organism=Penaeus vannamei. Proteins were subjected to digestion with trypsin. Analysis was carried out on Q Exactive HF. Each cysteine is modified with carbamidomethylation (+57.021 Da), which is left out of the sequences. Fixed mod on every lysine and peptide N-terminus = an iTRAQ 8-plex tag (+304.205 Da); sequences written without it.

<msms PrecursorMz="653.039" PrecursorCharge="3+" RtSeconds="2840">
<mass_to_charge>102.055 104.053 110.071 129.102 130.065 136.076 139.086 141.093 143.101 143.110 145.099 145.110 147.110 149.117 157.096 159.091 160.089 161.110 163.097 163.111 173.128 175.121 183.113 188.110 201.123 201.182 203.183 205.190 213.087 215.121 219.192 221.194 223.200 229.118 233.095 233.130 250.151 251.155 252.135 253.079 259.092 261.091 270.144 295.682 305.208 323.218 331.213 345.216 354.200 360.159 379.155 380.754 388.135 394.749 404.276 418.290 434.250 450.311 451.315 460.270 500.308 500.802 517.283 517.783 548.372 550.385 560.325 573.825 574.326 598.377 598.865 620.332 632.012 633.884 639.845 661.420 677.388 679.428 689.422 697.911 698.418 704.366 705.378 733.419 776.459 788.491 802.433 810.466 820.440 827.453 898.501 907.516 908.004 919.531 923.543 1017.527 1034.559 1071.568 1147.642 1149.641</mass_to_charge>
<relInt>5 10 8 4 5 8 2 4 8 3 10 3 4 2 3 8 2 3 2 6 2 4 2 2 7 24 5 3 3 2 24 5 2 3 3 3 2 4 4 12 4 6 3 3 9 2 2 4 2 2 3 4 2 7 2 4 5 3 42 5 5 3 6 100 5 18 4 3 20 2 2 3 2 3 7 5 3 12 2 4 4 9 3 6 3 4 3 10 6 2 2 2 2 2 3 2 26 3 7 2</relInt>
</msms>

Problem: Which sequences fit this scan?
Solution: REVVMDIMEVK - 99%

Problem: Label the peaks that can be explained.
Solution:
ion	m/z
y1	451.32
y2	550.39
y3	679.43
y4	810.47
y5	923.54
b2^2+	295.68
b3	689.42
b3^2+	345.22
b4	788.49
b4^2+	394.75
b5	919.53
b5^2+	460.27
b6	1034.56
b6^2+	517.78
b7	1147.64
b7^2+	574.33
b8^2+	639.85
b9^2+	704.37
y3-H2O	661.42
y3-H2O^2+	331.21
b6-NH3	1017.53
internal EV-CO	201.12
internal EV	229.12
internal ME-CO	233.10
internal ME	261.09
internal MDI	360.16
Imm-E	102.06
Imm-M	104.05

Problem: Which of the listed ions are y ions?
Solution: y1, y2, y3, y4 and y5.

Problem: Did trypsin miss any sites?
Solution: 1; cleavage was missed after R1.

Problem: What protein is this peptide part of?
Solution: Prefoldin subunit (C7M84_005433, A0A423THR5), residues 135 to 145 (not unique: other genes encoding it, 1).